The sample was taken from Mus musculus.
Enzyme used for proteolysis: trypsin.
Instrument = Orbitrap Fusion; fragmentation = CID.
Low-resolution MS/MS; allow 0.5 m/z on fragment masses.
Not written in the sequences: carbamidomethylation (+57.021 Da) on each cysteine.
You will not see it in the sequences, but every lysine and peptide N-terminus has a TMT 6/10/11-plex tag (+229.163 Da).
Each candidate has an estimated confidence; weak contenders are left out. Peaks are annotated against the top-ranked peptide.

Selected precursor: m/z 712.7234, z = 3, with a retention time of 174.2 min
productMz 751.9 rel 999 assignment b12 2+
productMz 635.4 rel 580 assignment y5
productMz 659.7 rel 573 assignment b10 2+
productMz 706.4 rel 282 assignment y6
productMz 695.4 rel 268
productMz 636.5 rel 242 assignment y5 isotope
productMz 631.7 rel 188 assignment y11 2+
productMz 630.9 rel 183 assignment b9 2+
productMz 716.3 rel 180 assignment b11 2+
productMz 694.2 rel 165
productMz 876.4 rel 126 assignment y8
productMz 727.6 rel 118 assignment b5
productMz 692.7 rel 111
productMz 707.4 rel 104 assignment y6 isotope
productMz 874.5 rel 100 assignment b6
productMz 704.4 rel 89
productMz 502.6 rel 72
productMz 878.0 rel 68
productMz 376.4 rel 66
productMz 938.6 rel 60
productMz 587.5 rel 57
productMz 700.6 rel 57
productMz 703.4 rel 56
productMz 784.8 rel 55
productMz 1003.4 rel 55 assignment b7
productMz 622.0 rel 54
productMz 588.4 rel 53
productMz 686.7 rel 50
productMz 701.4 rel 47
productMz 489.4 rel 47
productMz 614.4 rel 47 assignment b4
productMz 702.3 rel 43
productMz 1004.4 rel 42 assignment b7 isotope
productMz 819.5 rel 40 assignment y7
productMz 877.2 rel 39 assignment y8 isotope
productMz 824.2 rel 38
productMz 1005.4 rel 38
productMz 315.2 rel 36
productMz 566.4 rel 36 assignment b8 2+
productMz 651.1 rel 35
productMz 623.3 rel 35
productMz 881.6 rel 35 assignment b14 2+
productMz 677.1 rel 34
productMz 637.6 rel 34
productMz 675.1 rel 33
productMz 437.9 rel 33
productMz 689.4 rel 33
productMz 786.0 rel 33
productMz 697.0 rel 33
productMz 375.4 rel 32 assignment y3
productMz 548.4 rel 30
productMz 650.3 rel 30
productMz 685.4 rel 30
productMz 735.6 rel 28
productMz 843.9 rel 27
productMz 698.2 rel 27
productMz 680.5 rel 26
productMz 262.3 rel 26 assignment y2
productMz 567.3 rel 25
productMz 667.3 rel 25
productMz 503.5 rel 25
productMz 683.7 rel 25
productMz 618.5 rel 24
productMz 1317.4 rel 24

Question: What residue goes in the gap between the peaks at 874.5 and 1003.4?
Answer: Observed difference: 128.9. Matching residue: glutamate (E). Residue mass: 129.0.

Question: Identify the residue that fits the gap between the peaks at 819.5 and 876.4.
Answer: The distance between the peaks is 56.9, which fits the residue mass of glycine (G), 57.0.

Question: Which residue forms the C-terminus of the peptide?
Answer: Arginine (R).

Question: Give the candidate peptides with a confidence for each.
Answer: AALELFEQEGLAPYLSR
Certainty: 0.99
Close rivals: none found

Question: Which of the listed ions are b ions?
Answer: b4, b5, b6, b7, b8, b9, b10, b11, b12 and b14.

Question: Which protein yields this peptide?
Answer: Bifunctional ligase/repressor BirA (birA, P06709, Escherichia coli), residues 248 to 264.

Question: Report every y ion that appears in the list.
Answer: y2, y3, y5, y6, y7, y8 and y11.

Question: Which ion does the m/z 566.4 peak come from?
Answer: m/z 566.4 is b8 2+: the first 8 residues (AALELFEQ), charge 2+.